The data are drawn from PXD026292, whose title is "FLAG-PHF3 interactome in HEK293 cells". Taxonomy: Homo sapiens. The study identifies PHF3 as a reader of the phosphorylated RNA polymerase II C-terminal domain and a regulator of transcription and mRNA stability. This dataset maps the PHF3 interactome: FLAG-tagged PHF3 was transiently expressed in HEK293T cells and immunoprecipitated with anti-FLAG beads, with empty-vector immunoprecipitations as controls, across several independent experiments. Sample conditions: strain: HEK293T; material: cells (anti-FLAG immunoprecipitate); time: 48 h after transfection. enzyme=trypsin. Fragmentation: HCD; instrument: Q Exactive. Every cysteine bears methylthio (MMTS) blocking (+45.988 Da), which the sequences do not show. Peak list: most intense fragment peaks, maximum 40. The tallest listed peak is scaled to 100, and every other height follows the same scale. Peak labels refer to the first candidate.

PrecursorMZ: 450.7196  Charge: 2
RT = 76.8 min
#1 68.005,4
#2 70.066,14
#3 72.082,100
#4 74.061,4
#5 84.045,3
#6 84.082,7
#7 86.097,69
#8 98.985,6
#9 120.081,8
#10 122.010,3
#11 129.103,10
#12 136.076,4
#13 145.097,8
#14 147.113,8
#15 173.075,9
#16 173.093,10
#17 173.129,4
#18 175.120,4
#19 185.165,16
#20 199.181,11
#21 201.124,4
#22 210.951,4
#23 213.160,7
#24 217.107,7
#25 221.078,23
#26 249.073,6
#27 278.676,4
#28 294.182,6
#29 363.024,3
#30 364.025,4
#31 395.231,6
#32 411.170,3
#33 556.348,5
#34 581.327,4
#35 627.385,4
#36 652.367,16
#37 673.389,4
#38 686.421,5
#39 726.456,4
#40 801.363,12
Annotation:
- imm. V, 72.082
- imm. T, 74.061
- imm. K-17, 84.082
- imm. F, 120.081
- y1-18, 129.103
- y1, 147.113
- internal VT-28, 173.129
- internal VT, 201.124
- a2, 221.078
- b2, 249.073
- y2, 294.182
- y3, 395.231
- y5, 581.327
- y6, 652.367
- y7, 801.363
Best hit: VCASVTFK - 99%
Chemical formula: C39H65N9O11S2 | Calculated mass: 899.4245 Da | Error: +0.2 ppm | Intensity explained: 50% | Bond coverage: 6 of 7 | Protein: Exportin-2 (CSE1L, P55060) | Taxon: Homo sapiens | Observed mass: 899.425 Da | Stretches of unproven order: S4-V5